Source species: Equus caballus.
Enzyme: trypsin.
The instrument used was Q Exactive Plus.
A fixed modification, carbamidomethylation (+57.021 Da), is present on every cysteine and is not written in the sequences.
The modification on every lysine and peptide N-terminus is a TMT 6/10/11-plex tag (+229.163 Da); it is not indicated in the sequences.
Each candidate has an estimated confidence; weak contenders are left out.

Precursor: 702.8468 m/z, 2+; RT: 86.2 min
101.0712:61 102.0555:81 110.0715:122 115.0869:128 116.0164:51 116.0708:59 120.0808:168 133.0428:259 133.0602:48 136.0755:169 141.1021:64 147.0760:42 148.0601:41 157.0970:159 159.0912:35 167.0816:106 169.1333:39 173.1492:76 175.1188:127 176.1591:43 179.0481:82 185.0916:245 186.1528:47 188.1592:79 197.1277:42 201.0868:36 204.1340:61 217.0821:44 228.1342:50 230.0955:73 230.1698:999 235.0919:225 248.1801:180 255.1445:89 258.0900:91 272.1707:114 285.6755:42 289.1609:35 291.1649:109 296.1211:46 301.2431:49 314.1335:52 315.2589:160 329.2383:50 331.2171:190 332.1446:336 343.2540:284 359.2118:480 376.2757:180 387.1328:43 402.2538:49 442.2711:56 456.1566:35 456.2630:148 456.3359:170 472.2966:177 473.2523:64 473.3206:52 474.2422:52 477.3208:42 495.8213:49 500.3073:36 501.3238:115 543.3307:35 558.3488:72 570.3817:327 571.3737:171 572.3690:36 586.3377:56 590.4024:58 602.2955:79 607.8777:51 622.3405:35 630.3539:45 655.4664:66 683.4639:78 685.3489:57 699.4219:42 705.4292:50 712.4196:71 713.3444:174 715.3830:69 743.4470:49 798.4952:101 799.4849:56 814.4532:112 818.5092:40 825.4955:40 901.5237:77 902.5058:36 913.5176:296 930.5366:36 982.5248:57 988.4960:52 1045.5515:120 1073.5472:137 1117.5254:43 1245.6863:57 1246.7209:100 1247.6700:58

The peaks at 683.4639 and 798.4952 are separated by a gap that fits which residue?
The residue matching the gap of 115.0313 is aspartate (D), residue mass 115.0269.

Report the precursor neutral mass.
The m/z less the proton mass (1.00728), all multiplied by 2, is 1403.679 Da.

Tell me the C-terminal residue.
Residue: glutamate (E).

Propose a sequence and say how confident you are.
- IINIDDCPSE 99%

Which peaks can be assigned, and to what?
[(148.0601, "y1"), (235.0919, "y2"), (332.1446, "y3"), (343.2540, "b1"), (456.3359, "b2"), (570.3817, "b3"), (683.4639, "b4"), (798.4952, "b5"), (913.5176, "b6"), (1073.5472, "b7"), (217.0821, "y2-H2O"), (314.1335, "y3-H2O"), (315.2589, "a1"), (655.4664, "a4"), (1045.5515, "a7"), (102.0555, "imm. E"), (133.0428, "imm. C(cam)"), (230.1698, "cleaved tag")]